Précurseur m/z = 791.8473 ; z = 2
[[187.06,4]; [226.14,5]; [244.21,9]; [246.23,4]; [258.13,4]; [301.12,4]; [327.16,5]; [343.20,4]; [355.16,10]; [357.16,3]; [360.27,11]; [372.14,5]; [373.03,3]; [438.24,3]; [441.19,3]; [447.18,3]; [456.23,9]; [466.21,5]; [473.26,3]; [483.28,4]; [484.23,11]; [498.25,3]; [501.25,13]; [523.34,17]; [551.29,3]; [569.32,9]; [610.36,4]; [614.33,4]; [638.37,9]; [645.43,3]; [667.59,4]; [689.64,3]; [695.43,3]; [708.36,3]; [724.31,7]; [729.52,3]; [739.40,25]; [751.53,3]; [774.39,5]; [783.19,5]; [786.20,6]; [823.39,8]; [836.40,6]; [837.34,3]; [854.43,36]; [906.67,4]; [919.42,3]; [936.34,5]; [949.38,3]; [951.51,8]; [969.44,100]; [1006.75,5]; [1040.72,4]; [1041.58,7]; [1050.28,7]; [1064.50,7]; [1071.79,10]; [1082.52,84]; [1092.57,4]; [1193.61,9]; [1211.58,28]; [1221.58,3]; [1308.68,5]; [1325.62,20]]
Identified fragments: 246.23 y2 +VK; 360.27 y3 +N; 523.34 y4 +Y; 638.37 y5 +D; 739.40 y6 +T; 854.43 y7 +D; 969.44 y8 +D; 1082.52 y9 +L; 1211.58 y10 +E; 1325.62 y11 +N; 258.13 b3 +AGE; 372.14 b4 +N; 501.25 b5 +E; 614.33 b6 +L; 343.20 y3-NH3; 836.40 y7-H2O; 951.51 y8-H2O; 1064.50 y9-H2O; 1193.61 y10-H2O; 1308.68 y11-NH3; 355.16 b4-NH3; 483.28 b5-H2O; 484.23 b5-NH3; 473.26 a5
Peptide candidates: {"AGENELDDTDYNVK": "99%"}
Molecular formula: C65H99N17O29; Explained intensity: 70%; Bond coverage: 10 of 13; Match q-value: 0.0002; Observed mass: 1581.680 Da

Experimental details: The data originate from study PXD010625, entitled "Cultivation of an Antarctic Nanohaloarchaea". Sample details: run type: fraction series; organism: Candidatus Nanohaloarchaeum antarcticus with Halorubrum lacusprofundi (enrichment co-culture); material: cells (whole cell protein extract); extract: SDS-PAGE gel slice, in-gel trypsin digest; fraction: gel slice below 52 kDa. Enzymatic digestion was performed using trypsin. Tandem mass spectra were obtained on Orbitrap Fusion Lumos. Fragment m/z values are accurate only to about 0.5.